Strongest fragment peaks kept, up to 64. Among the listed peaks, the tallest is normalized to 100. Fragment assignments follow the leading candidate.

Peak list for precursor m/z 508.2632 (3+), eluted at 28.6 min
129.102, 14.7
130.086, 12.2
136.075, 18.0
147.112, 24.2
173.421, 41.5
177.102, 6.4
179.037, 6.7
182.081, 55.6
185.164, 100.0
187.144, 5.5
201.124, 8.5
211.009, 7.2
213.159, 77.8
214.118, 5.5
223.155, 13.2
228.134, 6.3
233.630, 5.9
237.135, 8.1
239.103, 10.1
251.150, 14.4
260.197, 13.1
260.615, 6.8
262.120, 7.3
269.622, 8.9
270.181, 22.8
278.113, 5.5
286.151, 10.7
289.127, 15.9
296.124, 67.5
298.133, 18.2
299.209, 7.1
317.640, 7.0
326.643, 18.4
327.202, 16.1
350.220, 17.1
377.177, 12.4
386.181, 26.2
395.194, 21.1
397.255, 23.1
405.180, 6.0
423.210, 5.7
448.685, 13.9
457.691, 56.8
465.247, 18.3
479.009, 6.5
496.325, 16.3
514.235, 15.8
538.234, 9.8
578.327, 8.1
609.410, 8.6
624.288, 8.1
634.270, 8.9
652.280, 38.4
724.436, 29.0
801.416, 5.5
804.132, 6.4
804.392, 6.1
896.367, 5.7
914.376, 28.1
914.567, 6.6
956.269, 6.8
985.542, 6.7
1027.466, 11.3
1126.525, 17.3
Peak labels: 457.691 is b8++, 652.280 is b6, 724.436 is y6, 914.376 is b8, 147.112 is y1, 397.255 is y3, 326.643 is b6++, 465.247 is y12+++, 298.133 is b5++, 1126.525 is b10, 350.220 is int(LVH), 496.325 is y4, 289.127 is b5-H2O++, 514.235 is b9++, 129.102 is y1-H2O, 448.685 is b8-H2O++, 260.197 is y2, 130.086 is y1-NH3, 1027.466 is b9, 286.151 is b2, 538.234 is b4, 269.622 is b4++, 634.270 is b6-H2O, 609.410 is y5, 624.288 is a6, 262.120 is int(GGF), 317.640 is b6-H2O++, 260.615 is b4-H2O++, 985.542 is y9, 423.210 is b3, 896.367 is b8-H2O
Rank 1: ERHDGGFDLVHIK, secure, 99%
PTMs: none
Formula: C67H103N21O20
Precursor error: -0.7 ppm
Protein match: Small ribosomal subunit protein eS4B (RPS4B, P0CX36)
Protein positions: 199-211
Organism: Saccharomyces cerevisiae
Precursor neutral mass: 1521.768 Da

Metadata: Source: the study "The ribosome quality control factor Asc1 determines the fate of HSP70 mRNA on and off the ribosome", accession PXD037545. Taxonomy: Saccharomyces cerevisiae. Recorded for this sample: strain: BY4741; material: cell lysate; genotype: Asc1-3xFLAG tagged; treatment: heat shock 42°C; time: 1 h; medium: YPD; extract: anti-FLAG immunoprecipitation. Proteolysis: trypsin. Spectrometer: Orbitrap Fusion.